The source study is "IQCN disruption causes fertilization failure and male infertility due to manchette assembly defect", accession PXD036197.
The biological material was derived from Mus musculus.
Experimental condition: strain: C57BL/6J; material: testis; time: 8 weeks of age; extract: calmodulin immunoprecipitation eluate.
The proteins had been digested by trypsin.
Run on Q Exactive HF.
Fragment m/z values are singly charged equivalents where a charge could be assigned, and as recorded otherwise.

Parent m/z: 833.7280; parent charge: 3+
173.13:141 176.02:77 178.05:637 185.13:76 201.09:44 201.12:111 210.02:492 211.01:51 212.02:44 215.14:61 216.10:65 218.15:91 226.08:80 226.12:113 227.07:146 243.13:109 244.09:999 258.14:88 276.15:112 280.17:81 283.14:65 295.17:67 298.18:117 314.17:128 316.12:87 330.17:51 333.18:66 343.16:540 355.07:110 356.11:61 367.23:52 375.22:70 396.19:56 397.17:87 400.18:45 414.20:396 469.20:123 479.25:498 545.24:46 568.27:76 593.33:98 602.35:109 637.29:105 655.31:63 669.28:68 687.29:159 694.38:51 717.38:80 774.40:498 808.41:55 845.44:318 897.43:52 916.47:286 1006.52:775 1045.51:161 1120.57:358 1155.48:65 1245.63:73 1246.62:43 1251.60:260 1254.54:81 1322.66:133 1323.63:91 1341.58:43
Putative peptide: ALEEDEPQGGEVSLEAAGDNLVEK
Assignment confidence: 99%
Runners-up: none in contention
Chemical formula: C104H167N27O44
Precursor error: -1.5 ppm
Matched intensity: 41%
Bonds covered: 14 of 23
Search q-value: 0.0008
Protein match: Immunity related GTPase cinema (Irgc, D3Z720)
Protein positions: 401-424
Species: Mus musculus
Matched peaks:
185.13: b2
226.08: internal GGE-H2O
244.09: internal GGE
258.14: y2-H2O
276.15: y2
283.14: internal PQG
314.17: b3
330.17: internal SLE
343.16: internal DNL
375.22: y3
400.18: internal GDNL
568.27: internal PQGGEV
602.35: y5
669.28: b6-H2O
687.29: b6
717.38: y6
774.40: y7
845.44: y8
916.47: y9
1045.51: y10
1155.48: b11
1245.63: y12
1254.54: b12
1341.58: b13